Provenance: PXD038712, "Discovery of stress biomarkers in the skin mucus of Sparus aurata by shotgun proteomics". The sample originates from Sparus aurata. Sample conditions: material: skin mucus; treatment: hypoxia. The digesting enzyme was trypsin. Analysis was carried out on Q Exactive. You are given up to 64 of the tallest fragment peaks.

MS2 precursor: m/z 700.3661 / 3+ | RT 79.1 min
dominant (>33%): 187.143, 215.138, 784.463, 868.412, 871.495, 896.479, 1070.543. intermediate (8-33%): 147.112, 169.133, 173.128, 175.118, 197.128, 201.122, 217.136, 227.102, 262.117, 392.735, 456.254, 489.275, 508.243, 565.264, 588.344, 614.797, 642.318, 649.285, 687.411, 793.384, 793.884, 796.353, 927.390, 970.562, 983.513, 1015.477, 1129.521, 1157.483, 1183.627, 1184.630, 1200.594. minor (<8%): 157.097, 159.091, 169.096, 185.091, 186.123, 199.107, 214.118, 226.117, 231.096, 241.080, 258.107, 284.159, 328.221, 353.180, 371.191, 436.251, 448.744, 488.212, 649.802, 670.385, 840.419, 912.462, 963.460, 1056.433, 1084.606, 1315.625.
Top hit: VQREEPEFNVSPVVQSVR
Conf.: 99%
Mods: none | Calculated mass: 2098.0807 Da | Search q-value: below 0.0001 | Protein match: Poly [ADP-ribose] polymerase (LOC115581324, A0A671UDR1) | Location: 1219-1236 | Observed mass: 2098.076 Da
Marked peaks: 175.12 y(1), 489.28 y(4), 588.34 y(5), 687.41 y(6), 784.46 y(7), 392.74 y(7) 2+, 871.50 y(8), 436.25 y(8) 2+, 970.56 y(9), 1084.61 y(10), 642.32 b(5), 868.41 b(7), 1015.48 b(8), 508.24 b(8) 2+, 1129.52 b(9), 565.26 b(9) 2+, 614.80 b(10) 2+, 1315.63 b(11), 670.39 y(6)-NH3, 649.80 b(11)-NH3 2+, 840.42 a(7), 157.10 int(SP-CO), 169.13 int(PV-CO), 185.09 int(SP), 186.12 int(NV-CO), 197.13 int(PV), 199.11 int(EP-CO), 214.12 int(NV), 227.10 int(EP), 262.12 int(FN), 284.16 int(VSP), 488.21 int(PEFN)